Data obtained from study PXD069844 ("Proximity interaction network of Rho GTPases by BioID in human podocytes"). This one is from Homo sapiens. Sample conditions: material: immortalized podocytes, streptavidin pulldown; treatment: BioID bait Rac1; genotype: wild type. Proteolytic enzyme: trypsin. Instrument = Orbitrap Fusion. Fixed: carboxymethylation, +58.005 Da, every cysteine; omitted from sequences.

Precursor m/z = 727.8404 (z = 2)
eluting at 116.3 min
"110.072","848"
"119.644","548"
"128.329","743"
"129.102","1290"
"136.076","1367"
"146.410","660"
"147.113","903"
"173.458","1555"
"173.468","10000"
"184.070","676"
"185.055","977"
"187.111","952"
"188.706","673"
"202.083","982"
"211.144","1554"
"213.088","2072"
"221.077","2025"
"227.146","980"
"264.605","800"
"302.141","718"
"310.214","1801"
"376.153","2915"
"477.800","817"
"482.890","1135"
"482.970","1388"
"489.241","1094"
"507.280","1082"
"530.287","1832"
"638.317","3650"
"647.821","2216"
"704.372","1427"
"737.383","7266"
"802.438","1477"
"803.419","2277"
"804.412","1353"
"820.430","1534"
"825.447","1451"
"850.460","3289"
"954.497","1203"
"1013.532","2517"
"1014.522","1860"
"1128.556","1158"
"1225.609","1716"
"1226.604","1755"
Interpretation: NDPDYIVMQFGR (0.99)
Modified residues: none
Elemental formula: C64H95N17O20S
Mass error: +0.2 ppm
Explained intensity: 35%
Cleavages seen: 6 of 11
Measured neutral mass: 1453.666 Da
Peak annotations: 136.076 (immonium Y), 202.083 (a2), 376.153 (internal-PDY), 489.241 (internal-PDYI), 638.317 (y5), 737.383 (y6), 850.460 (y7), 1013.532 (y8), 1128.556 (y9), 1225.609 (y10), 1226.604 (y10 isotope)